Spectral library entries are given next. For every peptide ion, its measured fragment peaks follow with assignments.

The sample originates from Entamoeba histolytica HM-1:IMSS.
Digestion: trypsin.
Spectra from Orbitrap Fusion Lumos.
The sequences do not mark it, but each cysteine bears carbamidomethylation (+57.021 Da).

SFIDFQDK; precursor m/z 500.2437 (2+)
110.071	2	?
120.081	36	imm(F)
129.102	16	y1-H2O
130.065	1	?
130.086	4	y1-NH3
136.076	9	?
143.118	2	?
144.081	2	?
147.113	8	y1
157.097	1	?
157.134	2	?
162.091	6	?
165.103	2	?
173.129	1	?
175.119	4	?
183.113	1	?
185.129	1	?
185.165	2	?
187.144	1	?
197.128	2	?
201.124	3	int ID-CO
207.113	100	a2
215.139	2	?
221.145	1	?
225.123	1	?
226.119	1	?
229.118	4	int ID
233.165	7	int FI-CO
235.108	24	b2
244.093	4	int QD
244.129	1	y2-H2O
244.165	1	?
244.213	8	?
260.197	1	?
261.160	2	int FI
262.140	11	y2
263.103	3	int DF
276.135	4	int FQ
300.203	4	?
357.251	2	?
372.188	4	y3-H2O
373.171	7	y3-NH3
376.186	2	int FID
390.199	4	y3
391.161	5	int DFQ
393.213	2	?
463.932	1	?
502.230	2	?
506.187	2	int DFQD
522.231	1	?
530.305	2	?
537.267	18	y4
619.269	3	?
635.267	2	y5-NH3
652.293	29	y5
660.328	3	?
687.396	1	?
730.448	1	?
738.378	5	?
748.354	1	y6-NH3
759.398	1	?
765.376	35	y6
885.444	1	?
912.444	2	y7
Probability correct: 99%

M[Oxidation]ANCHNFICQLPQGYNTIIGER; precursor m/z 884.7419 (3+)
191.085	3	a2
198.124	3	int PQ-CO
199.108	2	?
200.140	2	?
214.155	2	?
219.080	3	b2
226.119	13	int PQ
227.103	5	?
228.134	2	?
244.213	6	?
272.070	2	?
283.140	4	int PQG
289.096	16	int CQ
300.203	2	?
359.156	10	?
361.183	9	y3
372.631	2	b6^2
402.180	4	int ICQ
432.168	6	?
446.166	11	b7^2
473.151	2	?
474.267	6	y4
488.710	8	?
502.708	6	b8^2
537.218	3	?
555.325	3	?
568.725	2	?
582.723	5	b9^2
587.352	3	y5
591.237	4	?
601.247	2	?
606.804	2	?
615.810	4	y11-NH3^2
624.322	22	y11^2
630.211	3	b5
646.751	4	b10^2
688.398	4	y6
703.292	3	b11^2
744.253	4	b6
802.441	8	y7
827.324	3	b7-CH4SO
863.328	3	a7
891.323	15	b7
940.407	4	b8-CH4SO
965.505	6	y8
976.408	3	a8
987.380	2	b8-NH3
1004.406	23	b8
1022.526	26	y9
1073.418	3	?
1133.561	4	y10-NH3
1150.584	10	y10
1164.437	6	b9
1212.608	2	?
1228.499	3	b10-CH4SO
1229.657	2	?
1230.624	6	?
1247.636	100	y11
1292.496	8	b10
1341.579	4	b11-CH4SO
1360.720	4	y12
1377.581	2	a11
1405.579	8	b11
1411.734	2	?
Probability correct: 99%

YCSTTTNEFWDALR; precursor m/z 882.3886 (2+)
157.097	7	?
159.092	5	imm(W)
173.128	5	?
175.119	32	y1
181.097	96	?
183.149	7	?
185.092	17	?
199.180	7	?
201.124	9	?
205.097	5	?
207.113	17	?
212.103	5	?
216.098	7	int TN
221.129	6	?
227.175	7	?
233.092	16	?
233.165	6	?
243.109	8	?
244.213	59	?
248.070	6	int CS
260.197	6	?
263.139	56	?
288.203	9	y2
296.107	15	a2
296.196	7	?
300.203	23	?
302.114	6	int WD
307.075	18	?
320.124	20	?
324.101	47	b2
331.106	7	?
340.198	5	?
350.171	11	?
359.240	36	y3
362.223	12	?
387.210	9	?
393.123	5	b3-H2O
400.230	6	?
407.265	5	?
411.132	7	b3
417.143	7	?
474.268	18	y4
660.347	23	y5
680.361	9	?
793.446	10	?
807.414	39	y6
888.379	6	?
891.430	13	?
936.459	21	y7
940.518	8	?
1004.515	5	?
1008.533	6	?
1033.478	5	y8-NH3
1050.501	36	y8
1067.425	5	?
1101.551	10	?
1151.547	49	y9
1252.596	47	y10
1353.642	32	y11
1374.712	6	?
1404.646	9	?
1422.670	6	y12-H2O
1423.660	10	y12-NH3
1440.675	100	y12
Probability correct: 99%

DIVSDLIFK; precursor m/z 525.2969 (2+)
120.081	4	imm(F)
129.102	4	y1-H2O
130.086	2	y1-NH3
133.061	1	?
141.102	3	?
147.113	5	y1
156.102	5	?
159.113	1	int VS-CO
166.086	1	?
183.113	3	?
184.097	1	?
187.108	2	int VS
201.123	100	a2
227.175	1	int LI
229.118	21	b2
233.165	6	int IF-CO
247.144	1	?
248.114	1	?
249.098	2	?
261.160	10	int IF
265.155	4	?
266.125	1	?
276.170	2	y2-H2O
284.124	1	int VSD-H2O
294.181	17	y2
302.134	8	int VSD
316.150	10	int SDL
328.186	1	b3
342.202	1	int DLI
379.209	1	?
387.224	5	a4
401.239	1	?
407.265	5	y3
415.219	10	b4
429.234	6	int SDLI
500.308	2	?
507.304	3	?
508.288	3	?
520.349	5	y4
528.303	4	?
562.286	1	?
576.303	1	?
635.376	4	y5
722.407	21	y6
821.475	29	y7
Probability correct: 99%

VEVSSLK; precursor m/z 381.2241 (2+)
84.044	16	imm(E-H2O)
84.081	41	imm(K-NH3)
86.096	100	imm(L/I)
91.054	7	?
101.071	6	?
102.055	19	imm(E)
110.071	9	?
114.102	4	?
120.081	28	?
129.066	14	?
129.102	64	y1-H2O
130.065	6	?
130.086	27	y1-NH3
132.081	7	?
136.076	38	?
141.102	4	?
147.113	46	y1
159.092	8	?
175.119	19	?
183.113	8	?
187.087	8	?
187.108	6	int VS
187.144	12	?
197.128	5	?
201.123	80	a2
215.103	6	?
215.139	6	?
221.145	6	?
226.119	7	?
229.118	48	b2
242.186	4	y2-H2O
244.129	5	?
244.166	5	?
244.213	21	?
249.160	9	?
256.130	12	int VSS-H2O
260.139	23	?
260.197	17	y2
261.156	20	?
270.145	4	?
274.140	6	int VSS
298.140	5	?
300.202	11	?
301.186	5	?
310.021	5	?
314.219	8	?
347.229	19	y3
360.225	6	?
369.741	5	?
385.173	6	?
421.221	6	?
434.261	32	y4
475.251	23	?
485.219	7	?
491.790	5	?
515.320	4	y5-H2O
533.329	81	y5
549.282	13	?
613.285	8	?
632.302	4	?
644.361	17	y6-H2O
649.332	11	?
661.329	8	?
662.372	72	y6
Probability correct: 99%

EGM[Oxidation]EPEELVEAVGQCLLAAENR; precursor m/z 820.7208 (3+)
171.113	8	int AV
175.119	20	y1
185.165	8	?
186.087	14	int GQ
199.181	6	?
200.139	6	?
201.087	12	int EA
201.124	11	int VE-CO
226.119	6	?
227.103	8	int EP
229.119	12	int VE
244.092	6	int EN
244.213	45	?
246.127	14	int CL-CO
255.108	11	?
274.121	8	int CL
277.085	9	int M[Oxidation]E
289.163	31	y2
300.155	11	int VEA
300.203	20	?
316.096	26	b3-H2O
334.107	11	b3
342.202	6	int ELV
346.118	12	int GQC
356.146	17	int EPE
368.194	6	?
385.152	7	?
418.206	28	y3
445.140	13	b4-H2O
463.149	13	b4
466.189	10	?
469.231	13	int PEEL
489.242	46	y4
515.725	15	?
560.278	100	y5
568.298	8	int PEELV
580.247	11	?
587.029	6	?
615.766	8	?
673.363	85	y6
697.337	8	int PEELVE
705.353	7	?
768.376	9	?
786.448	53	y7
800.273	14	b7-H2O
818.287	19	b7
913.359	10	b8-H2O
931.369	34	b8
946.475	50	y8
972.595	6	?
1028.555	18	?
1030.439	27	b9
1037.493	10	?
1074.537	15	y9
1114.532	12	y10-NH3
1131.557	97	y10
1141.473	8	b10-H2O
1159.477	14	b10
1230.517	18	b11
1231.657	6	?
1282.654	6	?
1301.655	13	y12
1329.594	13	b12
1430.705	12	y13
Probability correct: 99%